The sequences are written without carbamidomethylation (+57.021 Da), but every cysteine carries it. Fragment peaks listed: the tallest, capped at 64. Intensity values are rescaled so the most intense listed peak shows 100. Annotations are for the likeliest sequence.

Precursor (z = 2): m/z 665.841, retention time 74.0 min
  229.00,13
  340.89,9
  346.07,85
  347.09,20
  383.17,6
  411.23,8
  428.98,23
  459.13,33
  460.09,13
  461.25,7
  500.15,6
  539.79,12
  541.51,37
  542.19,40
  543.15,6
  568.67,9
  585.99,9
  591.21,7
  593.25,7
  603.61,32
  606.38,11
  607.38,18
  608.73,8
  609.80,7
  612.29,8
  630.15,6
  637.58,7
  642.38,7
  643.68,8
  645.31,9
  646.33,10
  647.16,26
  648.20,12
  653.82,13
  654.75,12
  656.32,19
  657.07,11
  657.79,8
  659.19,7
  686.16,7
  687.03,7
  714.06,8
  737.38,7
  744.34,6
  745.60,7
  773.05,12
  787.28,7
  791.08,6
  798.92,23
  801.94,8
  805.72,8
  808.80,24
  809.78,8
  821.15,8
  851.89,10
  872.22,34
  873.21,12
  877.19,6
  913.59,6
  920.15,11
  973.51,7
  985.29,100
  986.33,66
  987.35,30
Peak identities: 346.07 y3, 383.17 a4, 411.23 b4, 459.13 y4, 460.09 y4 iso1, 645.31 y6, 686.16 b6, 787.28 y7-H2O, 872.22 b8, 873.21 b8 iso1, 920.15 y8, 985.29 b9, 986.33 b9 iso1
Possible sequences:
- VVIVDCGELPMV: 90%
PTMs: only the fixed ones | Elemental formula: C58H99N13O18S2 | Cleavages seen: 4 of 11 | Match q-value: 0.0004 | Observed mass: 1329.667 Da | Order taken from the database: V1-V4, D5-C6, G7-E8, P10-V12

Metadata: Digestion of the proteins employed trypsin. Fragmentation type: CID. Fragment masses are of low resolution, good to about 0.5 m/z.